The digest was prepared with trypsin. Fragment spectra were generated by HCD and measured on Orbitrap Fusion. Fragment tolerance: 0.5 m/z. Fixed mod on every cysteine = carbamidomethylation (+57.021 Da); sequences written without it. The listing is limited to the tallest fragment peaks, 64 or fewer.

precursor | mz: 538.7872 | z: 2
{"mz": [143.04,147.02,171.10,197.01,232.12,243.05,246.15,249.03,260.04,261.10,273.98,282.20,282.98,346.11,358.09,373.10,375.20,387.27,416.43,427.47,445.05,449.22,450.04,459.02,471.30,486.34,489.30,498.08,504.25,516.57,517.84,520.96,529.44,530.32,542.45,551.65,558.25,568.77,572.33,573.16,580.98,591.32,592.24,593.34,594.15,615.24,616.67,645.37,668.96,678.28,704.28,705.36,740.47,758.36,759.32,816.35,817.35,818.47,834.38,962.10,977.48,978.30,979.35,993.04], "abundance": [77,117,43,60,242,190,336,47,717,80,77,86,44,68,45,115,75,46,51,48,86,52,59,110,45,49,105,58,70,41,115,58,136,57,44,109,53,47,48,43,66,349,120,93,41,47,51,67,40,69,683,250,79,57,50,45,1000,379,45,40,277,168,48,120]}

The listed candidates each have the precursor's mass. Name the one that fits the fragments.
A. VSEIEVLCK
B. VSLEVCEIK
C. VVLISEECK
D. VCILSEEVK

(D)
Tally of matched b and y ions: 5 for A, 5 for B, 4 for C and 13 for D.

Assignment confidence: 99%
Marked peaks: y7 817.35, b2 260.04, y6 704.28, y7 M+1 818.47, y5 591.32, y2 246.15, y8 977.48, y6 M+1 705.36, a2 232.12, b2-NH3 243.05, y8 M+1 978.30, y5 M+1 592.24, y1 147.02, b3 373.10, y8^2 489.30, y3 375.20, y4 504.25, y3-NH3 358.09